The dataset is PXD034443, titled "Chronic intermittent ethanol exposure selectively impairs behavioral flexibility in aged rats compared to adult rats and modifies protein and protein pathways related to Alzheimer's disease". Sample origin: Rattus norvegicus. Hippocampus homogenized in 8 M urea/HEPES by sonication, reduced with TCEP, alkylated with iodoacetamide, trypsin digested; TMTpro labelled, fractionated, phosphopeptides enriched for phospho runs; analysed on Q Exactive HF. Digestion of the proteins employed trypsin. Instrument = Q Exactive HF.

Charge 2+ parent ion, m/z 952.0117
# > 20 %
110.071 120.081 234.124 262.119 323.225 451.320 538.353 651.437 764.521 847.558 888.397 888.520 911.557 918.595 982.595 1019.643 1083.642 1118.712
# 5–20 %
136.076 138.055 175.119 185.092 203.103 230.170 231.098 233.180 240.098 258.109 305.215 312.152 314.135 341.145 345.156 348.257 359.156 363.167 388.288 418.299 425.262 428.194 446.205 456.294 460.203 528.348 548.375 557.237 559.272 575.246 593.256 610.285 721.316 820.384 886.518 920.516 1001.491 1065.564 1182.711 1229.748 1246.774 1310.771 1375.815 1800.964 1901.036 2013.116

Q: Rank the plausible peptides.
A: NFTTEQVTAM(ox)LLSK(tmtpro)
Certainty: 99%
Other possibilities: none close

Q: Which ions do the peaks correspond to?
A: 538.353 y2, 1019.643 y7-CH4SO, 651.437 y3, 451.320 y1, 1083.642 y7, 764.521 y4, 847.558 y5-CH4SO, 918.595 y6-CH4SO, 262.119 b2, 982.595 y6, 1118.712 y8-CH4SO, 234.124 a2, 911.557 y5, 120.081 F immonium, 305.215 cleaved tag, 446.205 b4-H2O, 1182.711 y8, 363.167 b3, 345.156 b3-H2O, 575.246 b5-H2O, 1246.774 y9-CH4SO, 359.156 internal TEQ, 185.092 internal TT-H2O, 460.203 internal TTEQ, 820.384 b7, 721.316 b6, 258.109 internal EQ, 593.256 b5, 1310.771 y9, 240.098 internal EQ-H2O, 341.145 internal TEQ-H2O, 231.098 internal TE, 1375.815 y10-CH4SO, 203.103 internal TT

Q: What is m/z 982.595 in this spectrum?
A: The peak at m/z 982.595 is the ion y6, which here means the last 6 residues (AMLLSK), charge 1+.

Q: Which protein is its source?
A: Heat shock 70 kDa protein 4 (Hspa4, O88600), residues 111 to 124.

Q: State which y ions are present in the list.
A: y1, y2, y3, y4, y5, y6, y7, y8 and y9.

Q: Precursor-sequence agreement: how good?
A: That is an error of -0.2 ppm, since the calculated m/z is 952.0119.